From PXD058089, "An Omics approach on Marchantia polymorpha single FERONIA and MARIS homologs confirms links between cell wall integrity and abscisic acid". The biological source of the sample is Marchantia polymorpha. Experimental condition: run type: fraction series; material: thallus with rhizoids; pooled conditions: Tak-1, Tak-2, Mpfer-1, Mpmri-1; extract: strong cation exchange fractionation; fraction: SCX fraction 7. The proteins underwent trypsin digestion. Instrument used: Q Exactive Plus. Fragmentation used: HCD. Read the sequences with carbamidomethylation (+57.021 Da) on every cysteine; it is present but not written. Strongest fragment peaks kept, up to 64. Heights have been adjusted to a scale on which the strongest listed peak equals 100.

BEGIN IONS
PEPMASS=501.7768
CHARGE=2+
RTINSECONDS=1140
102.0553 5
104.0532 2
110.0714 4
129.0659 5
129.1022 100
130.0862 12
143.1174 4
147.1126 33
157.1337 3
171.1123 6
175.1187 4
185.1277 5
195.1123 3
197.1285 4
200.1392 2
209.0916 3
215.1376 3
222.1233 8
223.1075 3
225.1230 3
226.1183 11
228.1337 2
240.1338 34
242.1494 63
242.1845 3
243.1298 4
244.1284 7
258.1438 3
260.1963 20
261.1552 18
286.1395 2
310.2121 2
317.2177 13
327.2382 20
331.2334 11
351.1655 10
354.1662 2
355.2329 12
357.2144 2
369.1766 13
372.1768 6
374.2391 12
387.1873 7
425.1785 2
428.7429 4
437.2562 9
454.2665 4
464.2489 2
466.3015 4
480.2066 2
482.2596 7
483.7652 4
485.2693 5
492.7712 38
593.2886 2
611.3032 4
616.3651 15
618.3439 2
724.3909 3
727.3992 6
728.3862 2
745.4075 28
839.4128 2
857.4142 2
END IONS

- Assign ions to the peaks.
  - y1+ +K, 147.1126
- y2+ +N, 261.1552
- y3+ +L, 374.2391
- y5+ +IE, 616.3651
- y6+ +E, 745.4075
- y7++ +K, 437.2562
- b2+ +EK, 258.1438
- b3+ +E, 387.1873
- y1-H2O+, 129.1022
- y1-NH3+, 130.0862
- y2-NH3+, 244.1284
- y3-NH3+, 357.2144
- y4-H2O+, 485.2693
- y6-H2O+, 727.3992
- y6-NH3+, 728.3862
- y7-NH3++, 428.7429
- b2-H2O+, 240.1338
- b3-H2O+, 369.1766
- b4-H2O+, 482.2596
- b5-H2O+, 611.3032
- b6-H2O+, 724.3909
- b7-NH3+, 839.4128
- a1+, 102.0553
- precursor-H2O++, 492.7712
- int(LN-CO), 200.1392
- int(LN), 228.1337
- int(EIE-H2O), 354.1662
- int(EIE), 372.1768

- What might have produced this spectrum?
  {"EKEIELNK": 0.99}

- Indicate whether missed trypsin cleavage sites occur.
  Yes: after K2 (1 in all).

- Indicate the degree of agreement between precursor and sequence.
  From the calculated m/z, 501.7769, an error of -0.3 ppm follows.